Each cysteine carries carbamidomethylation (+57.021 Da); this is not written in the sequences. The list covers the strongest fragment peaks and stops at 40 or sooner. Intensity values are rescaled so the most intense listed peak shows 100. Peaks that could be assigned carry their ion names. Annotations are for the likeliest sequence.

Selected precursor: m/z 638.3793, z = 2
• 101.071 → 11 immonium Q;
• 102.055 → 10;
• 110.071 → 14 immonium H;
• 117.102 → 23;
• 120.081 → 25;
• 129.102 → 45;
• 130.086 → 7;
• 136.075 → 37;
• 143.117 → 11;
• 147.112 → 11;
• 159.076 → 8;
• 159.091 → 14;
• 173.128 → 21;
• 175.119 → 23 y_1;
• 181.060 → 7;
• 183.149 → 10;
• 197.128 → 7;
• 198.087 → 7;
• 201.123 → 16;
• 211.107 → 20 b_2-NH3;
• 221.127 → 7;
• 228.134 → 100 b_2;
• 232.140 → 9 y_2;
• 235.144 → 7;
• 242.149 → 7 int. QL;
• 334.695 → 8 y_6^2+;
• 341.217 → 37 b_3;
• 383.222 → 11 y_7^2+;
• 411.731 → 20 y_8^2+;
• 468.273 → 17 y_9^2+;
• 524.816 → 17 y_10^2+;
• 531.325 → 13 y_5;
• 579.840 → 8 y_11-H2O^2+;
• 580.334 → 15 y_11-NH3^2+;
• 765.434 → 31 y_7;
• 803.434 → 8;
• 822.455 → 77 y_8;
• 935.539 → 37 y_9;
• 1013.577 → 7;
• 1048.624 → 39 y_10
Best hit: VQLLGPHSVLGR
Match confidence: confident, 99%
Other contenders: none
Monoisotopic mass: 1274.7459 Da
Intensity explained: 64%
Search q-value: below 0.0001
Stretches of unproven order: V1-Q2, S8-L10

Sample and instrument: Taxonomy: Phaeodactylum tricornutum. Sample conditions: material: cells. Protease for the digest: trypsin. Acquisition was done on Q Exactive Plus.